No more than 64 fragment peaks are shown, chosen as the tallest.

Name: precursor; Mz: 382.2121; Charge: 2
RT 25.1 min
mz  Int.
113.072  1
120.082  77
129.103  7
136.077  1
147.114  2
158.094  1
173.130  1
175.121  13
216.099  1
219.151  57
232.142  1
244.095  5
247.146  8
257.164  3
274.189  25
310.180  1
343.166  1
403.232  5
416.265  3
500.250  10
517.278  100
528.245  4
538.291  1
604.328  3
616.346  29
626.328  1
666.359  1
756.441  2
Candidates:
1) FVNEVR (99%)
Modifications: none
Monoisotopic mass: 762.4024 Da
Precursor error: +9.4 ppm
Share of listed intensity explained: 92%
Cleavages seen: 5 of 5
Measured neutral mass: 762.410 Da
Residues the ladder does not order: none
Peak identities:
imm F 120.082
y1-NH3 158.094
y1 175.121
int(NE-CO) 216.099
a2 219.151
int(NE) 244.095
b2 247.146
y2-NH3 257.164
y2 274.189
int(VNE) 343.166
y3 403.232
y4-NH3 500.250
y4 517.278
y5 616.346

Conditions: Organism(s): Homo sapiens. The sample was digested using trypsin. Fragment ions were generated by HCD.